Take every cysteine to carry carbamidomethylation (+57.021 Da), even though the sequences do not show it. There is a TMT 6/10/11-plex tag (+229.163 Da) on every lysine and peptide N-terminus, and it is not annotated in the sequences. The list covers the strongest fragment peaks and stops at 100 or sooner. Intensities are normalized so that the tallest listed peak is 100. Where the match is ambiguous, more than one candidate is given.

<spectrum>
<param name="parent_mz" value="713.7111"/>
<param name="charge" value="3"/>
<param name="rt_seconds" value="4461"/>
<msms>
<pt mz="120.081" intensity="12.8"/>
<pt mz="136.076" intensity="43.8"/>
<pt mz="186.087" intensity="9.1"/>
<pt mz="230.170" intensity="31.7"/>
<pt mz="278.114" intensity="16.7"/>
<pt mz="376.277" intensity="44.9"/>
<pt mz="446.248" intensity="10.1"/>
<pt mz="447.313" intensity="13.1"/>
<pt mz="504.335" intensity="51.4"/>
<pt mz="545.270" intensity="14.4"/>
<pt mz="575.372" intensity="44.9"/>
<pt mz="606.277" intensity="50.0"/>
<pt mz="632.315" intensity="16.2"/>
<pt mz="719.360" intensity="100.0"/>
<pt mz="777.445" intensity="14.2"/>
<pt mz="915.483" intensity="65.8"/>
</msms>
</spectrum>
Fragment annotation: 376.28 is y_1 | 447.31 is y_2 | 504.34 is y_3 | 575.37 is y_4 | 777.45 is y_6 | 446.25 is b_2 | 606.28 is b_3 | 719.36 is b_4 | 915.48 is b_6 | 186.09 is internal NA | 278.11 is internal YN | 545.27 is internal PVYNA | 136.08 is immonium Y | 230.17 is tag ion
Match: ESCLPVYNAVMAAGAK, probability 99%
Chemical formula: C88[13C]8H157N21[15N]2O27S2
Monoisotopic mass: 2138.1270 Da
Mass error: -7.2 ppm
Organism: Danio rerio
Observed mass: 2138.111 Da
Order not shown by the fragments: E1-S2, P5-V6, Y7-V10, M11-A12

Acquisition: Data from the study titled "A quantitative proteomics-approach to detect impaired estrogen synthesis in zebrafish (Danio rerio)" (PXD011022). organism=Danio rerio. Conditions of this sample: material: liver; time: 21 days exposure. Cleaved with trypsin. Run on Q Exactive.